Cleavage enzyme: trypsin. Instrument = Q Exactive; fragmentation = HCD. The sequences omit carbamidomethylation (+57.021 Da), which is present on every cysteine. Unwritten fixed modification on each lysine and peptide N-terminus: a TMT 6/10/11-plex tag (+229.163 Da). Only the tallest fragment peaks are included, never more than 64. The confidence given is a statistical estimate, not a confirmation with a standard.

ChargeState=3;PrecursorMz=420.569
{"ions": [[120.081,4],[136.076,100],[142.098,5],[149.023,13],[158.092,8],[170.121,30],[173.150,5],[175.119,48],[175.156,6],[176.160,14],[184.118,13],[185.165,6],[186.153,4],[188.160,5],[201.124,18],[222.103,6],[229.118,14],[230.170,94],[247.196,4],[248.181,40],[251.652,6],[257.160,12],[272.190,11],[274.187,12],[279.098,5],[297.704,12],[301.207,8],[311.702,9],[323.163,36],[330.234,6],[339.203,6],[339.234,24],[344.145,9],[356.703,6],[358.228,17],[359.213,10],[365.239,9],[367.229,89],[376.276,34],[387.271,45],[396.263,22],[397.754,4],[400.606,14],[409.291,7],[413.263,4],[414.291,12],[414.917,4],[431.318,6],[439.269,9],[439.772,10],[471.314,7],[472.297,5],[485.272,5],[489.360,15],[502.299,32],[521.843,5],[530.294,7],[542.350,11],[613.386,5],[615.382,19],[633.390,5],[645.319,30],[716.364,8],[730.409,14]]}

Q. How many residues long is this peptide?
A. Its length is 8 residues.

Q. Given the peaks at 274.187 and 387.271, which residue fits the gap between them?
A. Between the peaks lies a gap of 113.084, matching leucine or isoleucine (L/I), for which the residue mass is 113.084.

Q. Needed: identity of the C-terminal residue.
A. R (arginine).

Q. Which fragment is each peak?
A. imm Y = 136.076, y(1)-NH3+ = 158.092, y(1)+ = 175.119, b(1)++ = 184.118, internal DL-CO = 201.124, internal DL = 229.118, intact tag = 230.170, y(4)++ = 251.652, y(2)-NH3+ = 257.160, y(2)+ = 274.187, internal YD = 279.098, b(3)++ = 323.163, a(1)+ = 339.234, internal DLD = 344.145, y(6)-H2O++ = 356.703, b(1)+ = 367.229, y(3)+ = 387.271, y(4)-NH3+ = 485.272, y(4)+ = 502.299, b(2)+ = 530.294, y(5)+ = 615.382, b(3)+ = 645.319, y(6)+ = 730.409

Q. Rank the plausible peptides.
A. HYDLDLVR [99%]

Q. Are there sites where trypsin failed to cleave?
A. None present.